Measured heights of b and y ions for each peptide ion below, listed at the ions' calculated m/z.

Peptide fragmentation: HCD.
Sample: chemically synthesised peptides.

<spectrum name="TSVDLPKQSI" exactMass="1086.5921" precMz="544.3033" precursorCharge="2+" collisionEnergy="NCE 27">
<mz>132.102 189.087 219.134 288.155 343.216 347.193 403.182 435.240 450.263 475.287 478.756 516.266 572.340 685.424 800.451 869.473 899.520 956.505 986.552</mz>
<intensity>1200 3701 1700 500 200 500 2199 200 800 400 500 1000 9999 2400 6098 1500 3999 1500 400</intensity>
<ann>"y1" "b2" "y2" "b3" "y6^2" "y3" "b4" "b8^2" "y8^2" "y4" "b9^2" "b5" "y5" "y6" "y7" "b8" "y8" "b9" "y9"</ann>
</spectrum>

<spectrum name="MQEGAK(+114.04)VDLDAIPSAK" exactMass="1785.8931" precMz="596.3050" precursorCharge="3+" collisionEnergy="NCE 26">
<mz>147.113 218.150 260.106 305.182 380.176 389.149 402.235 407.737 446.170 487.224 515.319 517.208 543.766 586.356 601.280 635.854 636.798 671.372 699.883 701.383 759.345 764.404 814.467 828.434 858.414 929.494 973.441 1028.562 1272.589</mz>
<intensity>1300 700 5297 500 500 1700 9999 300 300 1200 1600 1300 700 3300 700 1500 500 700 2099 6201 1300 5600 2600 1500 1100 4599 1000 2099 600</intensity>
<ann>"y1" "y2" "b2" "y3" "b6^2" "b3" "y4" "y8^2" "b4" "b8^2" "y5" "b5" "b9^2" "y6" "b10^2" "y11^2" "b11^2" "y12^2" "y13^2" "y7" "b6" "y14^2" "y8" "y15^2" "b7" "y9" "b8" "y10" "b11"</ann>
</spectrum>

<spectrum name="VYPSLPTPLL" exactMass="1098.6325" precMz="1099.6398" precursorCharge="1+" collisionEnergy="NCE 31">
<mz>245.186 263.139 342.239 360.192 443.286 447.224 540.339 560.308 653.423 657.361 758.408 837.508 1000.571</mz>
<intensity>400 1300 9999 400 800 300 5297 800 900 200 200 2600 300</intensity>
<ann>"y2" "b2" "y3" "b3" "y4" "b4" "y5" "b5" "y6" "b6" "b7" "y8" "y9"</ann>
</spectrum>

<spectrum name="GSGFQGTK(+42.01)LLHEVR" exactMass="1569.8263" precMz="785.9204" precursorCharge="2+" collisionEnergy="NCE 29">
<mz>145.061 175.119 202.082 274.187 349.151 403.230 468.785 477.209 519.309 540.289 547.819 611.849 653.373 685.383 713.894 757.410 766.457 805.384 918.468 936.562 1031.552 1037.610 1094.632 1168.611 1222.690 1297.654 1396.722</mz>
<intensity>200 1600 400 2900 1200 2400 200 700 300 5800 1100 1600 3601 1600 2300 800 3300 200 500 2900 500 1999 9999 1000 3501 1000 500</intensity>
<ann>"b2" "y1" "b3" "y2" "b4" "y3" "y7^2" "b5" "y8^2" "y4" "y9^2" "y10^2" "y5" "y11^2" "y12^2" "y13^2" "y6" "b8" "b9" "y7" "b10" "y8" "y9" "b11" "y10" "b12" "b13"</ann>
</spectrum>

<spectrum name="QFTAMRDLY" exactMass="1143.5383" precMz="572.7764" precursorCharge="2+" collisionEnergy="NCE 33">
<mz>182.081 276.134 377.182 482.239 566.293 697.334 735.361 768.371 850.388 869.419 963.472 1016.487</mz>
<intensity>2099 600 200 600 1500 3701 100 4399 200 9999 200 1400</intensity>
<ann>"y1" "b2" "b3" "b8^2" "y4" "y5" "b6" "y6" "b7" "y7" "b8" "y8"</ann>
</spectrum>